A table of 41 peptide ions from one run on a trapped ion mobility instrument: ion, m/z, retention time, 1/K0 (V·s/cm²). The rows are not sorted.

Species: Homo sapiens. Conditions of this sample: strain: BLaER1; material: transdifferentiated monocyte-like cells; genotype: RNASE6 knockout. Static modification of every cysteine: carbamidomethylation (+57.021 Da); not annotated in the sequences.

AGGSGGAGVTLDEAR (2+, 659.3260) RT 20.4 min; 1/K0 = 0.930
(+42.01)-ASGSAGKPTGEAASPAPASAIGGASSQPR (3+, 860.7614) RT 35.0 min; 1/K0 = 1.164
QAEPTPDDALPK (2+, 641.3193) RT 29.3 min; 1/K0 = 0.934
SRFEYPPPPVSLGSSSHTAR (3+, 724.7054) RT 43.8 min; 1/K0 = 1.025
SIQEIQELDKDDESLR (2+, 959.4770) RT 51.1 min; 1/K0 = 1.127
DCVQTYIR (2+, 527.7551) RT 29.7 min; 1/K0 = 0.860
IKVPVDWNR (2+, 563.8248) RT 42.0 min; 1/K0 = 0.872
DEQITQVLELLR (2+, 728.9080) RT 89.2 min; 1/K0 = 1.001
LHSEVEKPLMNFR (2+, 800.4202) RT 35.2 min; 1/K0 = 1.049
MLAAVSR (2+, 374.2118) RT 23.9 min; 1/K0 = 0.736
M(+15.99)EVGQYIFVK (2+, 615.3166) RT 54.5 min; 1/K0 = 0.913
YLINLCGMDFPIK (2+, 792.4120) RT 86.9 min; 1/K0 = 1.049
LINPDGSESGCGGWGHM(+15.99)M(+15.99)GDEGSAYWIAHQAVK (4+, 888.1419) RT 63.4 min; 1/K0 = 1.058
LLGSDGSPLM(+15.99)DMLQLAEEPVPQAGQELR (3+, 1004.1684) RT 92.5 min; 1/K0 = 1.037
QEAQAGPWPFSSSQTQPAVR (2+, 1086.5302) RT 63.9 min; 1/K0 = 1.189
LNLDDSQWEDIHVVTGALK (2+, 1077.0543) RT 79.1 min; 1/K0 = 1.225
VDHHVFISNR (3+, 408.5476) RT 9.8 min; 1/K0 = 0.770
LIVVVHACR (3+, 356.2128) RT 24.2 min; 1/K0 = 0.750
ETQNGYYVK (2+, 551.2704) RT 38.1 min; 1/K0 = 0.876
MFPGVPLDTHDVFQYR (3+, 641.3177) RT 78.2 min; 1/K0 = 0.853
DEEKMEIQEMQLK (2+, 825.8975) RT 46.9 min; 1/K0 = 1.094
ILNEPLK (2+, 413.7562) RT 23.3 min; 1/K0 = 0.768
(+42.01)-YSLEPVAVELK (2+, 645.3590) RT 76.1 min; 1/K0 = 0.950
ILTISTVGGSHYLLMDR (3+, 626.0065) RT 71.5 min; 1/K0 = 0.887
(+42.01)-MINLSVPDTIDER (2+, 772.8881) RT 83.7 min; 1/K0 = 1.025
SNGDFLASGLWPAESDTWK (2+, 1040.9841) RT 85.2 min; 1/K0 = 1.185
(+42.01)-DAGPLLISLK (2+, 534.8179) RT 77.7 min; 1/K0 = 0.866
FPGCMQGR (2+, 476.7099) RT 17.2 min; 1/K0 = 0.813
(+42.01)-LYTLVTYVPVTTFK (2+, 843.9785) RT 90.2 min; 1/K0 = 1.082
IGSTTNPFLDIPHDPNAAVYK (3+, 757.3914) RT 70.9 min; 1/K0 = 0.903
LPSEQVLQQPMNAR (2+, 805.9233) RT 48.1 min; 1/K0 = 1.036
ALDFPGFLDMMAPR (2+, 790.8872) RT 91.2 min; 1/K0 = 1.032
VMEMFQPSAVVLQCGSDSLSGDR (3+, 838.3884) RT 81.3 min; 1/K0 = 0.965
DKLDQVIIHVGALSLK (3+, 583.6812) RT 74.3 min; 1/K0 = 0.865
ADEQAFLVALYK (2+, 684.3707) RT 75.8 min; 1/K0 = 1.031
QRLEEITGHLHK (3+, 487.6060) RT 19.2 min; 1/K0 = 0.783
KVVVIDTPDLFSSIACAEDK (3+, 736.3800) RT 80.6 min; 1/K0 = 0.903
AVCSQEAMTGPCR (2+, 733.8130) RT 15.6 min; 1/K0 = 0.958
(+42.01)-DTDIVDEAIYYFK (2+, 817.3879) RT 93.3 min; 1/K0 = 1.041
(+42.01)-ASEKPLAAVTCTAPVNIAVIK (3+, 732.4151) RT 77.4 min; 1/K0 = 1.039
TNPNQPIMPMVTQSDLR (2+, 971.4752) RT 63.6 min; 1/K0 = 1.148